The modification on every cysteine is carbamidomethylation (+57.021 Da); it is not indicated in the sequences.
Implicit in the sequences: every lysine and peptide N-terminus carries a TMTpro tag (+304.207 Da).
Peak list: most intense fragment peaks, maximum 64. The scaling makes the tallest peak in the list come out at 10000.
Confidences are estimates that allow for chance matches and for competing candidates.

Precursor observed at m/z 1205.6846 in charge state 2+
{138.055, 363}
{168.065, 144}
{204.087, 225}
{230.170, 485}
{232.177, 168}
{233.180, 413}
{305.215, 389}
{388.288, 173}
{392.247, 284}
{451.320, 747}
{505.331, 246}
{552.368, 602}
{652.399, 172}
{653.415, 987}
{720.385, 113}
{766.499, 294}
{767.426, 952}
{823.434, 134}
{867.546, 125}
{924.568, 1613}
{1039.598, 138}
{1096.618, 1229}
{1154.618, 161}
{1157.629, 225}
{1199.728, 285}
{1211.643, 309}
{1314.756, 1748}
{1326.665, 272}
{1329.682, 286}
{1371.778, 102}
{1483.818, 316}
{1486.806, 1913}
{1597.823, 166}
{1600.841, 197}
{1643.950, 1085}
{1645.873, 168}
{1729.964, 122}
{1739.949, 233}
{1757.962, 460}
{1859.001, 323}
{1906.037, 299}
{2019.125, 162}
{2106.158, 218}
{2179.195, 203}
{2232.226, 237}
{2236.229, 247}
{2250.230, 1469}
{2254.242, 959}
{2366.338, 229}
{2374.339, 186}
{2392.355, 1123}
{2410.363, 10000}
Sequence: SLFDKDGDGTITTK
Probability correct: 99%
PTMs: only the fixed ones | Precursor mass error: -1.1 ppm | Explained intensity: 74% | Cleavages seen: 13 of 13 | Peptide ends: one end was not made by the enzyme
Fragment ions: 305.215 = tag ion | 392.247 = b1 | 451.320 = y1 | 505.331 = b2 | 552.368 = y2 | 652.399 = b3 | 653.415 = y3 | 720.385 = int. DKDG | 766.499 = y4 | 767.426 = b4 | 867.546 = y5 | 924.568 = y6 | 1039.598 = y7 | 1096.618 = y8 | 1199.728 = b5 | 1211.643 = y9 | 1314.756 = b6 | 1371.778 = b7 | 1486.806 = b8 | 1643.950 = y10 | 1729.964 = a11 | 1739.949 = b11-H2O | 1757.962 = b11 | 1859.001 = b12 | 1906.037 = y12 | 2019.125 = y13 | 2410.363 = p

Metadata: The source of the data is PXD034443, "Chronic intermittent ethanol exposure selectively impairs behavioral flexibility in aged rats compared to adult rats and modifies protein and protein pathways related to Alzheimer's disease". Sampled organism(s): Rattus norvegicus. Sample details: material: hippocampus; time: aged (70 weeks old at start); tmt mix: ethanol gavage and water gavage rats; fraction: 9. The digest was prepared with trypsin. Data were collected on Q Exactive HF.